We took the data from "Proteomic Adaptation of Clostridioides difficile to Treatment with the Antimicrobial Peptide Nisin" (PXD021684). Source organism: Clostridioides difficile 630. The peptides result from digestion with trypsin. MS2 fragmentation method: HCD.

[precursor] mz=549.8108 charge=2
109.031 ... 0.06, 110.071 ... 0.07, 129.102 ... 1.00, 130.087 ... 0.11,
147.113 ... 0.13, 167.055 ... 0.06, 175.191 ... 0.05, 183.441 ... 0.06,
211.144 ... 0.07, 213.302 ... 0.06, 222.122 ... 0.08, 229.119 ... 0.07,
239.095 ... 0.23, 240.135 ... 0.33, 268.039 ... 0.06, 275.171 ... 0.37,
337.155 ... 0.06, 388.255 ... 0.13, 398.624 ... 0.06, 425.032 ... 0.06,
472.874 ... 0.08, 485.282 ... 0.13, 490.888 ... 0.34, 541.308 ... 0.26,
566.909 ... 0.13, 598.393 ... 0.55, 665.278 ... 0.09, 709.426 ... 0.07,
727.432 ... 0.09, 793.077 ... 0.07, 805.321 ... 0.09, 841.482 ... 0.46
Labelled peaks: 129.102 (y1-H2O+), 130.087 (y1-NH3+), 147.113 (y1+), 211.144 (int PI), 240.135 (b2-H2O+), 275.171 (y3+), 388.255 (y4+), 485.282 (y9++), 598.393 (y6+), 709.426 (y7-H2O+), 727.432 (y7+), 841.482 (y8+)
Candidates:
* EKNEPIIGAK	0.99
Formula: C48H83N13O16
Monoisotopic mass: 1097.6081 Da
Mass error: -0.9 ppm
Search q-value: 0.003
Source protein: Polysaccharide deacetylase (CD630_15220, Q18C42)
Position in protein: 56-65
Measured neutral mass: 1097.607 Da
Residues the ladder does not order: P5-I6, G8-A9